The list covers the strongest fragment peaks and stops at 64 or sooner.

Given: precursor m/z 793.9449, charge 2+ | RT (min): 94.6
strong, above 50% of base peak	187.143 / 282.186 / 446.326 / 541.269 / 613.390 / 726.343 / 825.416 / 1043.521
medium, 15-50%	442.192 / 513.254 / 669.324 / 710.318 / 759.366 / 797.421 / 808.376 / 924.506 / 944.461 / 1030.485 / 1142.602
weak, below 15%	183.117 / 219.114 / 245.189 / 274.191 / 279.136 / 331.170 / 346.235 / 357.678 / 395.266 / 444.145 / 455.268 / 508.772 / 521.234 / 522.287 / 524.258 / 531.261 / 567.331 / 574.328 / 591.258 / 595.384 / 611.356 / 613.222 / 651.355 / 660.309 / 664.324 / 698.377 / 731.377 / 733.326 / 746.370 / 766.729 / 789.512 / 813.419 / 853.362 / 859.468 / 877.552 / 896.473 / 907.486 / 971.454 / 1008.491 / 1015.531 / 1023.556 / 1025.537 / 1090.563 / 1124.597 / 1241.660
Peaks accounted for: 219.11 is b2, 245.19 is y2, 346.24 is y3, 660.31 is b6, 731.38 is a7, 759.37 is b7, 944.46 is b9, 1015.53 is a10, 1043.52 is b10, 1124.60 is b11-H2O, 1142.60 is b11, 1241.66 is b12
Possible sequences:
- FAPSEQVQGVVVTLL	near certain
Modified residues: none
Calculated mass: 1585.8716 Da
Share of listed intensity explained: 18%
From protein: Cartilage intermediate layer protein 2 (Cilp2, D3ZE05)
Protein positions: 781-795

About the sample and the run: Sample species: Rattus norvegicus. The study compares decellularization protocols for rat diaphragms using 1% or 0.1% sodium dodecyl sulfate or 4% sodium deoxycholate, applied by orbital shaking or retrograde perfusion through the vena cava. Decellularized matrices were assessed by DNA quantification, biomechanics, histology, electron microscopy and proteomics. Protease used: trypsin. What were the spectra measured on? impact II.